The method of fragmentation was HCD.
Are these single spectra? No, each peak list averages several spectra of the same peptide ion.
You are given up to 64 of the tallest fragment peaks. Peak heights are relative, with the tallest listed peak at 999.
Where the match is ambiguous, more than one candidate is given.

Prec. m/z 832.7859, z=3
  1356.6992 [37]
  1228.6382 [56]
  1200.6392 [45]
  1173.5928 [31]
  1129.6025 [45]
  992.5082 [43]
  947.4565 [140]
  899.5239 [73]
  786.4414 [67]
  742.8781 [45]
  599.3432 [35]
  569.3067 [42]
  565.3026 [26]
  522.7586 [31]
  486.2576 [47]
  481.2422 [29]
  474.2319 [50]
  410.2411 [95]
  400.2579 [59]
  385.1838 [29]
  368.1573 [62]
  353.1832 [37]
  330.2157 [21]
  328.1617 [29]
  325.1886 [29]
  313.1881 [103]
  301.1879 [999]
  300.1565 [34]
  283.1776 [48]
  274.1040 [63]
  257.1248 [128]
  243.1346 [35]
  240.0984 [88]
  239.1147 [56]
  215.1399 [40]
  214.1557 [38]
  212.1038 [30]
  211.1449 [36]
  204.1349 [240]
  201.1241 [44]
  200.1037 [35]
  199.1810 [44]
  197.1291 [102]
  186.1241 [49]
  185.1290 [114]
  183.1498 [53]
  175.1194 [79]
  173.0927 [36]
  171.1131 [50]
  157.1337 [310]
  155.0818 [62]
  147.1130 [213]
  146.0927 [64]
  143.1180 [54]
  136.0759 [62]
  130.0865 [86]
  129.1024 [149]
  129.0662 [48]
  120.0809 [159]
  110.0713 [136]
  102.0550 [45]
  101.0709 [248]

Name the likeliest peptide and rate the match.
1. AIQQQIENPLAQQILSGELVPGK, carrying a sodium ion in place of a proton (+21.982 Da) at an undetermined site [very strong]

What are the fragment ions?
101.0709 is Imm-Q, 102.0550 is Imm-E, 129.1024 is y1-H2O, 130.0865 is y1-NH3, 147.1130 is y1, 155.0818 is int PG, 157.1337 is a2, 183.1498 is int PL-CO, 185.1290 is b2, 186.1241 is y2-H2O, 197.1291 is int VP, 200.1037 is int AQ, 201.1241 is int LS, 204.1349 is y2, 211.1449 is int PL, 212.1038 is int NP, 215.1399 is int EL-CO, 243.1346 is int EL, 257.1248 is int QQ, 274.1040 is int SGE, 283.1776 is y3-H2O, 300.1565 is int GEL, 301.1879 is y3, 313.1881 is b3, 325.1886 is int NPL, 328.1617 is int AQQ, 385.1838 is int QQQ, 400.2579 is y4, 410.2411 is int PLAQ, 569.3067 is b5, 786.4414 is y8, 899.5239 is y9, 947.4565 is b8, 1200.6392 is a11, 1228.6382 is b11, 1356.6992 is b12

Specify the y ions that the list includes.
y1, y2, y3, y4, y8 and y9.

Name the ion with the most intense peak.
Peak at m/z 301.1879, assigned y3: the last 3 residues (PGK), charge 1+.